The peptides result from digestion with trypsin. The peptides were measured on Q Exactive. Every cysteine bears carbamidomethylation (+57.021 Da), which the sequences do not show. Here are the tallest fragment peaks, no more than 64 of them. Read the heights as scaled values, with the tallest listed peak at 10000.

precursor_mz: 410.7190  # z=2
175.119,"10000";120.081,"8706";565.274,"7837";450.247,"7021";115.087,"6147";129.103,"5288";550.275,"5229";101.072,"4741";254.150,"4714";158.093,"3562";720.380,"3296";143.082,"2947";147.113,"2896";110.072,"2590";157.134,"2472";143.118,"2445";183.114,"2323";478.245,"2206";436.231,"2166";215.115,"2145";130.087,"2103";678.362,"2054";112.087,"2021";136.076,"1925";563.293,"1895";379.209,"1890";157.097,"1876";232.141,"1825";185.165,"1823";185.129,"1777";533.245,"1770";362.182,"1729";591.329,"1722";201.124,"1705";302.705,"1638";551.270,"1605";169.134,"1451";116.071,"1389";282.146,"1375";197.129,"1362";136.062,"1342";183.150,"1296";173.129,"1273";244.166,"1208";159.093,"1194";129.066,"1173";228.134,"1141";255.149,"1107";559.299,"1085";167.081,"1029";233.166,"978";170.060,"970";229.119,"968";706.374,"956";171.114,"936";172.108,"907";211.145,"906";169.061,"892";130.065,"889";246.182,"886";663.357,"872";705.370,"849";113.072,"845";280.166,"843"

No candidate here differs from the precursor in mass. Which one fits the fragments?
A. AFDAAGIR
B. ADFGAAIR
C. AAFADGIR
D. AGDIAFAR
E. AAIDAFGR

The peptide is AAIDAFGR (E).

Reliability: near certain, 99%
Peaks accounted for:
- 175.119: y(1)+
- 120.081: imm F
- 565.274: y(5)+
- 450.247: y(4)+
- 115.087: a(2)+
- 158.093: y(1)-NH3+
- 143.082: b(2)+
- 215.115: y(2)-NH3+
- 678.362: y(6)+
- 112.087: imm R-NH3
- 379.209: y(3)+
- 232.141: y(2)+
- 362.182: y(3)-NH3+